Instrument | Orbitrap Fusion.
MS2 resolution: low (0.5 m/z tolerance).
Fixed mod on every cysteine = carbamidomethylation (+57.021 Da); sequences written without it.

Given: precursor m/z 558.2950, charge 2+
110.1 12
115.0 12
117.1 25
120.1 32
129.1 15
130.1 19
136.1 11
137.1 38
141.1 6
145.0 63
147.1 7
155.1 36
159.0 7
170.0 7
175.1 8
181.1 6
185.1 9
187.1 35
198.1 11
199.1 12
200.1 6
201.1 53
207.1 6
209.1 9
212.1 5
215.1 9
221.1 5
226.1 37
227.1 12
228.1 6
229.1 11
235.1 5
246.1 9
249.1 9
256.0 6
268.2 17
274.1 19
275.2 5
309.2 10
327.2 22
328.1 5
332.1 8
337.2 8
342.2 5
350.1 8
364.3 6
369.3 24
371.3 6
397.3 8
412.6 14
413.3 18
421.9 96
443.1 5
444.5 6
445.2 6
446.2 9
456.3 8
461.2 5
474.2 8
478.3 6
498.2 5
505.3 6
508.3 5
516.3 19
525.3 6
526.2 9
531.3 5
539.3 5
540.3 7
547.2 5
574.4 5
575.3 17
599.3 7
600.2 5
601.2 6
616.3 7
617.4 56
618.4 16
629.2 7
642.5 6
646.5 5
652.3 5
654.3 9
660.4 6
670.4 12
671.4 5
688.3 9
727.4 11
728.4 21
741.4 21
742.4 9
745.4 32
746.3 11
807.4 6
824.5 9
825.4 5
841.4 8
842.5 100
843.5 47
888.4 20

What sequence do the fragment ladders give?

Precursor neutral mass is 1114.575 Da (m/z 558.2950, charge state 2+).

With water plus a proton (19.018) as the starting point, the y ladder from the C-terminus reads:
y 155.1: +136.1 = unidentified residues
y 268.2: +113.1 = L/I
y 369.3: +101.1 = T
y 516.3: +147.0 = F
y 617.4: +101.1 = T
y 745.4: +128.0 = K/Q
y 842.5: +97.1 = P
End of the y ladder to MH+: 273.1 = a gap, perhaps C(+57.02) + L/I, or S + W

Start at 1.007 (a proton) and follow the b series from the N-terminus:
b2 145.0: +144.0 = a gap, perhaps G + S
b3 274.1: +129.1 = E
b4 371.3: +97.2 = P

The steps fix (144.0 Da)EP(K/Q)TFTL(136.1 Da), where a mass stands for residues that they leave open. I and L are not distinguished.

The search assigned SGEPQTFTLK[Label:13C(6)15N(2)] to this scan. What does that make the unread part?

Gap 144.0 -> SG (144.053)
Gap 136.1 -> K[Label:13C(6)15N(2)] (136.109)
Total: 1114.575 Da calculated, 1114.575 Da from the precursor.

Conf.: 0.99
Peak labels:
  155.1 y1
  268.2 y2
  369.3 y3
  516.3 y4
  617.4 y5
  309.2 y5++
  745.4 y6
  842.5 y7
  421.9 y7++
  145.0 b2
  274.1 b3
  371.3 b4
  137.1 y1-H2O
  599.3 y5-H2O
  727.4 y6-H2O
  728.4 y6-NH3
  824.5 y7-H2O
  256.0 b3-H2O
  117.1 a2
  246.1 a3
  120.1 immonium F
  618.4 y5 13C
  746.3 y6 13C
  843.5 y7 13C